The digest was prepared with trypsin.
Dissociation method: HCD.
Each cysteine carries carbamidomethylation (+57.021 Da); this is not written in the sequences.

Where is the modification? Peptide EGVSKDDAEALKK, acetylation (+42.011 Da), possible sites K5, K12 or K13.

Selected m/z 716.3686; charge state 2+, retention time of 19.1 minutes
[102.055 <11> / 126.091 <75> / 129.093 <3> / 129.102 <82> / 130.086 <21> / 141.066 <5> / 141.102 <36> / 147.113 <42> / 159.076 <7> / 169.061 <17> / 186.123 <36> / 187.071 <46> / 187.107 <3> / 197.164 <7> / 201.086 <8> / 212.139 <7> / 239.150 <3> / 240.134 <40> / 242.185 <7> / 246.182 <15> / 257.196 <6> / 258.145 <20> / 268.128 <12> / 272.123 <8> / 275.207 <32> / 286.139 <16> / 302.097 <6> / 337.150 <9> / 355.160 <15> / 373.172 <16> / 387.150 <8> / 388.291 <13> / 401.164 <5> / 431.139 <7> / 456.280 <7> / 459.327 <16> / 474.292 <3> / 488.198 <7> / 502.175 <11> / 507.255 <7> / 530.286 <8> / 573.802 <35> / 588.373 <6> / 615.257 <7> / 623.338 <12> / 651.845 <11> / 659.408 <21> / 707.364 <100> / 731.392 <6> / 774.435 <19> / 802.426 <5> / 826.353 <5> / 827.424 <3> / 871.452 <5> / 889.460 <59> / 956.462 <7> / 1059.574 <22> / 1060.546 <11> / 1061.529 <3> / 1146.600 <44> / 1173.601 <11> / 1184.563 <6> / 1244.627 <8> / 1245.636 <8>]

The modification is placed on K5, which gives EGVSK(ac)DDAEALKK. For y2 at 275.207, y6 at 659.408 and y8 at 889.460, K5 gives a match and placement on K12 gives none. Agreement with y1 at 147.113, y2 at 275.207 and y8 at 889.460 is found for K5 but not for K13.

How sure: probable
Identified fragments:
102.055: a1
126.091: immonium K(ac)-NH3
129.102: y1-H2O
130.086: y1-NH3
147.113: y1
159.076: a2
169.061: b2-H2O
187.071: b2
187.107: internal-VS
201.086: internal-AE
242.185: internal-LK
257.196: y2-H2O
258.145: a3
268.128: b3-H2O
272.123: internal-AEA
275.207: y2
286.139: b3
302.097: internal-DDA
355.160: b4-H2O
373.172: b4
387.150: internal-DAEA
388.291: y3
401.164: internal-K(ac)DD
431.139: internal-DDAE
459.327: y4
488.198: internal-SK(ac)DD
530.286: y9++
573.802: y10++
588.373: y5
623.338: y11++
651.845: y12++
659.408: y6
707.364: precursor-H2O++
774.435: y7
826.353: b8-H2O
871.452: y8-H2O
889.460: y8
1059.574: y9
1146.600: y10